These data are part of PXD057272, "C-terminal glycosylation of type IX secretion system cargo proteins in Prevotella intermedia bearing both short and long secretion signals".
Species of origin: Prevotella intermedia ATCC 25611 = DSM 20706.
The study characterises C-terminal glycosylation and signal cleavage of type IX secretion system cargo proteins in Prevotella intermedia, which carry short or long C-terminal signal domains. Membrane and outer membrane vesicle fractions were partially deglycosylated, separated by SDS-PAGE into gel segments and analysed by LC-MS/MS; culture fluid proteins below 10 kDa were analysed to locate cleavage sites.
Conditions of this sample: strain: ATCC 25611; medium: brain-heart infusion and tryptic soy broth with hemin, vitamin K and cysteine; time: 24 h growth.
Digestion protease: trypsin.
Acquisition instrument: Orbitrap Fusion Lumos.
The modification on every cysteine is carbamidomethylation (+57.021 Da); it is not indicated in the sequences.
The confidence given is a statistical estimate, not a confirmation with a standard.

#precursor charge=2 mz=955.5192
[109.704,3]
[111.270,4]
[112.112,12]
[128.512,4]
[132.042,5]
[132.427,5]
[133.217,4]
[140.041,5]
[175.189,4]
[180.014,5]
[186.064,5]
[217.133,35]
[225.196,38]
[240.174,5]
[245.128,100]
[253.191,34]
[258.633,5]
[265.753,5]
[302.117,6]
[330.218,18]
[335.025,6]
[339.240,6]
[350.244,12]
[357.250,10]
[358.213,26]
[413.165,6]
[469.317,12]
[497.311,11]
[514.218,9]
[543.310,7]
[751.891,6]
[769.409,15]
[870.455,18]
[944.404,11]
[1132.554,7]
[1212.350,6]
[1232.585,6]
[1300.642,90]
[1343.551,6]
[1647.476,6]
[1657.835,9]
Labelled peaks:
  357.250 y3 +PLK
  543.310 y5 +GE
  769.409 y7 +PE
  870.455 y8 +T
  1132.554 y10 +FD
  1300.642 y12 +PA
  1657.835 y15 +PFI
  253.191 b2 +[Delta:H(2)C(2)]-LL
  350.244 b3 +P
  497.311 b4 +F
  339.240 y3-18
  112.112 a1
  225.196 a2
  469.317 a4
  217.133 internal-PF-28
  245.128 internal-PF
  358.213 internal-LPF
  413.165 internal-PEGE
Proposed sequence: [Delta:H(2)C(2)]-LLPFIPAFDTPEGEPLK (confidence 0.85)
Modifications: an acetaldehyde adduct on the N-terminus
Monoisotopic mass: 1909.0237 Da
Neutral mass: 1909.024 Da